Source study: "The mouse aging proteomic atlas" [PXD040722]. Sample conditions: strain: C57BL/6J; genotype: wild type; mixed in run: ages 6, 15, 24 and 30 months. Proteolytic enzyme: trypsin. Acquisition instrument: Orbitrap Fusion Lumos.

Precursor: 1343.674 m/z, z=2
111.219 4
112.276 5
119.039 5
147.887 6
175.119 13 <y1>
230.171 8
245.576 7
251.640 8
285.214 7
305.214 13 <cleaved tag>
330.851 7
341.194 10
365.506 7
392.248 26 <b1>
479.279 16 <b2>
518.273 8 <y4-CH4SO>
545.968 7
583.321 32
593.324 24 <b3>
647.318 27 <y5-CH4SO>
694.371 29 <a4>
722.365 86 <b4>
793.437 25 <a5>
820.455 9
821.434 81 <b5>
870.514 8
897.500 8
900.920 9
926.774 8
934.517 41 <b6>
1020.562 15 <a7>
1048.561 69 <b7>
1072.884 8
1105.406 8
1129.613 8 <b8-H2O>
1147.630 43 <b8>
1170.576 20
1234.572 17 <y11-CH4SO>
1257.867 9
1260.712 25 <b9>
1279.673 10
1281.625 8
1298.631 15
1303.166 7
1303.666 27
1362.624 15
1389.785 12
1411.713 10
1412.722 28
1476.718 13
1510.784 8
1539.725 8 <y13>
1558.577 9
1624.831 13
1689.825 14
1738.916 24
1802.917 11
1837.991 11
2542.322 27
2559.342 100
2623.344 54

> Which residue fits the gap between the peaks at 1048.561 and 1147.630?
Taking the difference yields 99.069, in agreement with valine (V), residue mass 99.068.

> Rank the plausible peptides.
[TMTpro]-SSNEVLNVIQGNTTVDELM[Oxidation]M[Oxidation]R - very strong, 99%